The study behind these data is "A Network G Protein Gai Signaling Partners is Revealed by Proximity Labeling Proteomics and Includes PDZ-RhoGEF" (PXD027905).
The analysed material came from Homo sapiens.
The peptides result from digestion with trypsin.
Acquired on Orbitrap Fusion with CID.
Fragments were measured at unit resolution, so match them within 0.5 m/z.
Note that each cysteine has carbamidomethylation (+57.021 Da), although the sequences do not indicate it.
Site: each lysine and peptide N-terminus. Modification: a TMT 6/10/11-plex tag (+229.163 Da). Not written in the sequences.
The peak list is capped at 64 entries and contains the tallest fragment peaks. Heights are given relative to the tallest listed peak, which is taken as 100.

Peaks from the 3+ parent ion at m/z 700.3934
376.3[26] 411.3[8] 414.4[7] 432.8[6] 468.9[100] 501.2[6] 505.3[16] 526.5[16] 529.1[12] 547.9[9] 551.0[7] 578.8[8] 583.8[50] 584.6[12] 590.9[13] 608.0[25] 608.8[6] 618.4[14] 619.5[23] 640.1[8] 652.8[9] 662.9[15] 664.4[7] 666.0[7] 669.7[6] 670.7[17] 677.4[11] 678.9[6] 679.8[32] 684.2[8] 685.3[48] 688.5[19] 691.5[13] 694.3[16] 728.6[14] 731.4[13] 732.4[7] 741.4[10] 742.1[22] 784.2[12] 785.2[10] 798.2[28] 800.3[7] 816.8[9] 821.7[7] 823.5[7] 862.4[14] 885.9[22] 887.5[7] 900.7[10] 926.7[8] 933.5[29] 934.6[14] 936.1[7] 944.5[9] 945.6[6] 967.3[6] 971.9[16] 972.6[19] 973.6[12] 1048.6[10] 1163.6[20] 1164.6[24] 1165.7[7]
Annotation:
376.3 → y1
505.3 → y2
618.4 → y3
731.4 → y4
933.5 → y6
1048.6 → y7
1163.6 → y8
821.7 → b3
411.3 → b3++
468.9 → b4++
526.5 → b5++
583.8 → b6++
619.5 → b7++
685.3 → b8++
741.4 → b9++
798.2 → b10++
862.4 → b11++ or y5
934.6 → y6 M+1
Possible sequences: {"KSFN(deam)DDAMLIEK": "99%"}
Elemental formula: C85[13C]12H158N17[15N]3O28S
Explained intensity: 46%
Backbone bonds with an ion: 9 of 11
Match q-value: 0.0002